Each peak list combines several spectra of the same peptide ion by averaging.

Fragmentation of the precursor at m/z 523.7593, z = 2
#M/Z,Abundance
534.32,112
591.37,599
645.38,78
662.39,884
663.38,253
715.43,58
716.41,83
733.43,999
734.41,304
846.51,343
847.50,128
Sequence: AEIAAGSENGK
Probability correct: 99%
Matched intensity: 100%
Bond coverage: 5 of 10
Taxon: Zea mays
Order not fixed by the main ion series: A1-E2, S7-K11
Peak assignments: 733.43 y8; 662.39 y7; 591.37 y6; 846.51 y9; 734.41 y8 M+1; 663.38 y7 M+1; 847.50 y9 M+1; 534.32 y5; 716.41 y8-NH3; 645.38 y7-NH3; 715.43 y8-H2O

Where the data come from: Species sampled: Zea mays. MS2 fragmentation method: HCD. MS2 resolution: low (0.5 m/z tolerance).